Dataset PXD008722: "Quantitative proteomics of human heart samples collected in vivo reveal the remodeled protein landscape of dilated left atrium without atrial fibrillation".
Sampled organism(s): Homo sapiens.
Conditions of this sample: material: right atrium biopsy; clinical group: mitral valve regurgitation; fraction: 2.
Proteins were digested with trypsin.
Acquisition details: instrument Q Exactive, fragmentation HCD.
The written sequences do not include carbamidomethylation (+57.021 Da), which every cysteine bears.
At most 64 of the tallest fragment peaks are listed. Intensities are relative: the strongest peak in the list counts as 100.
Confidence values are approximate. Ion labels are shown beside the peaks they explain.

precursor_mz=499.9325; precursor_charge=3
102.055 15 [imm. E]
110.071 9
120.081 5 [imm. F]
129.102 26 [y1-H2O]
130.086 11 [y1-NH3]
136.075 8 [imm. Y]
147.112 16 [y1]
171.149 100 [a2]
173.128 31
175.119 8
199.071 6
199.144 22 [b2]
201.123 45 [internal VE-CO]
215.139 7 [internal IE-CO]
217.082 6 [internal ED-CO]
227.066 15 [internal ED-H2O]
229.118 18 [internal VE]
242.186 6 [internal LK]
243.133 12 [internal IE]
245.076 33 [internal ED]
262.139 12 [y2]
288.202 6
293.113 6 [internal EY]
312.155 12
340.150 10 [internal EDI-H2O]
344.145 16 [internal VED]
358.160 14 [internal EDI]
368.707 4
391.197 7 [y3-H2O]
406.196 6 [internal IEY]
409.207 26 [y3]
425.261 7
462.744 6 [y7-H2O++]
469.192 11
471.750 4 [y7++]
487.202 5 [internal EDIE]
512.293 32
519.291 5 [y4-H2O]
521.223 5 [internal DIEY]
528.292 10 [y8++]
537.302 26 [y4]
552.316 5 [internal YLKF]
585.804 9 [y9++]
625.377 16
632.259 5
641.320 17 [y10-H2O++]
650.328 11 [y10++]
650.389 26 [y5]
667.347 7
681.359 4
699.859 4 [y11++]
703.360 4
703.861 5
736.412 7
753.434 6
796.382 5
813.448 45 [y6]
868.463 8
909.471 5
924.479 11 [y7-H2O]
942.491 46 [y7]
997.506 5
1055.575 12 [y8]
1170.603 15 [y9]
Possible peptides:
* VVEDIEYLKFDK: 99%
Mods: none; Molecular formula: C70H108N14O22; Mass error: -0.4 ppm; Share of listed intensity explained: 78%; Bonds covered: 11 of 11; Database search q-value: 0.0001; Species: Homo sapiens; Precursor neutral mass: 1496.776 Da; Residues whose order the peaks leave open: none